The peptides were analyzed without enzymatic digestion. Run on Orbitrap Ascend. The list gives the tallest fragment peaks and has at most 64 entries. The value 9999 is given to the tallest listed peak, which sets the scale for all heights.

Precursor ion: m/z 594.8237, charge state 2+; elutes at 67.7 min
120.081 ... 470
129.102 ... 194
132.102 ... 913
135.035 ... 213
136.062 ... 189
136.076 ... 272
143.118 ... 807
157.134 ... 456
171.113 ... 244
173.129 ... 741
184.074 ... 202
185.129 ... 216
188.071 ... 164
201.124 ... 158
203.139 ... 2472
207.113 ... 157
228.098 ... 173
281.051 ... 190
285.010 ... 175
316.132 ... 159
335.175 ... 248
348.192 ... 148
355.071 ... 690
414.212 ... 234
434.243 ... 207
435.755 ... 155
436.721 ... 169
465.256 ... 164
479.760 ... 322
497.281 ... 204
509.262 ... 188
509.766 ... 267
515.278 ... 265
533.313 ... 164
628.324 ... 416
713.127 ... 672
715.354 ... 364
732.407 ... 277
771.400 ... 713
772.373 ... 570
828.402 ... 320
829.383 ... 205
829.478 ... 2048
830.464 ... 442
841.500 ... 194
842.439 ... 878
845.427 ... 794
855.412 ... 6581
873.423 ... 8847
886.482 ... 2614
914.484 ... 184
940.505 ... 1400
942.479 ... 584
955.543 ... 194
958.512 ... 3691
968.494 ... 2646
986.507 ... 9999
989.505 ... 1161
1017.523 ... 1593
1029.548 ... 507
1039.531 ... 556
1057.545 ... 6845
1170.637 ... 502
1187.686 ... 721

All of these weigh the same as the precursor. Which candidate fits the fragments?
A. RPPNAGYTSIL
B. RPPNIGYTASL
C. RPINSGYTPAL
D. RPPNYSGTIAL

Candidate D. For the b and y ions, the match counts are 3 for A, 3 for B, 4 for C and 9 for D.

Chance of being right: 99%
Ions assigned: 986.507 b9, 873.423 b8, 1057.545 b10, 855.412 b8-H2O, 958.512 a9, 968.494 b9-H2O, 203.139 y2, 132.102 y1, 845.427 a8, 772.373 b7, 1039.531 b10-H2O, 1029.548 a10, 628.324 b5, 715.354 b6, 136.076 imm Y, 185.129 y2-H2O, 465.256 b4